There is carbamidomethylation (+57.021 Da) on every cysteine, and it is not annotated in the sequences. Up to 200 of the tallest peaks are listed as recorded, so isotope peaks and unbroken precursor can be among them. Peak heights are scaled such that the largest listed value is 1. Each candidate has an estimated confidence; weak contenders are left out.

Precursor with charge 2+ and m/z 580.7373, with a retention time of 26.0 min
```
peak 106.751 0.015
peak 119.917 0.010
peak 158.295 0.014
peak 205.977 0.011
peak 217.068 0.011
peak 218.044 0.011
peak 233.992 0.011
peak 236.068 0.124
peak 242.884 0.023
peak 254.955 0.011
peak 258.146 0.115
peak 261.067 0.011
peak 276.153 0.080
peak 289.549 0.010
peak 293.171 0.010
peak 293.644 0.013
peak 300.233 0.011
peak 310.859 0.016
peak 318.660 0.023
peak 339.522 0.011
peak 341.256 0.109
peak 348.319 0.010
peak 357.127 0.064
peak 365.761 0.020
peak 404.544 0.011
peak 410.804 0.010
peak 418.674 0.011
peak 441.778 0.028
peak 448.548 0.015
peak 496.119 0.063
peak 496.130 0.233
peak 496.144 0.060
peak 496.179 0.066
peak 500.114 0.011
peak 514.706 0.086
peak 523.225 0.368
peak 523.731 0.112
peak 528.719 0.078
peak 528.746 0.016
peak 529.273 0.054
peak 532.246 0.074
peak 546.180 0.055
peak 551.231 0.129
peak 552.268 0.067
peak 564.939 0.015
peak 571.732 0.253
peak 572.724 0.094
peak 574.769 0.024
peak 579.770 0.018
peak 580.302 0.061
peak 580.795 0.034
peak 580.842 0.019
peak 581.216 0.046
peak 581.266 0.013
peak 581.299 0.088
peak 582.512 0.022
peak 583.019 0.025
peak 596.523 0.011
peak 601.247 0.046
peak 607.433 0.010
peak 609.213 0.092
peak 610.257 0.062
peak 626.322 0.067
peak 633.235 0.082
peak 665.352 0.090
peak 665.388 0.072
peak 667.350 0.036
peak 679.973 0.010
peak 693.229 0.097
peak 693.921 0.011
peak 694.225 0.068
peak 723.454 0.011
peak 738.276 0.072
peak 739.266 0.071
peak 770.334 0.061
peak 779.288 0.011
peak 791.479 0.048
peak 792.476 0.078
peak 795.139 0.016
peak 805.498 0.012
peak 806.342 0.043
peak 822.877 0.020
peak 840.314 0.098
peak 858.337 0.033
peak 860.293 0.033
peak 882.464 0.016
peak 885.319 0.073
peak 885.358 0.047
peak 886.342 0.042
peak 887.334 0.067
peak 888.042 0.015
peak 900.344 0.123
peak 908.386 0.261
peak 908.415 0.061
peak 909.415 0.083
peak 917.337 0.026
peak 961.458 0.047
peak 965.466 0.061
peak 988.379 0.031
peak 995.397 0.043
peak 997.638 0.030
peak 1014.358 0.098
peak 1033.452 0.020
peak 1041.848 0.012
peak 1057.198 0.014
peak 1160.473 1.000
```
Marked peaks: 276.153 [y2], 552.268 [y4], 665.352 [y5], 908.386 [y6], 523.225 [y7 2+], 496.119 [b3], 609.213 [b4], 885.319 [b6], 1014.358 [b7], 258.146 [y2-H2O], 514.706 [y7-NH3 2+], 581.216 [a4], 571.732 [prec-H2O 2+], 1160.473 [prec], 633.235 [internal-Y[Phospho]LEF], 523.731 [y7 2+ M+1]
Rank 1: DHY[Phospho]LEFEK
Assignment confidence: 0.99
Molecular formula: C50H70N11O19P | Share of listed intensity explained: 44% | Backbone bonds with an ion: 6 of 7 | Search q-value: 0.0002 | Protein: PH and SEC7 domain-containing protein 3 (PSD3, Q9NYI0)

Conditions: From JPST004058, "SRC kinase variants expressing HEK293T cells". Material from Homo sapiens was analysed. The sample: strain: HEK293T; material: cell lysate; extract: TiO2 phosphopeptide enrichment. Digestion enzyme: trypsin.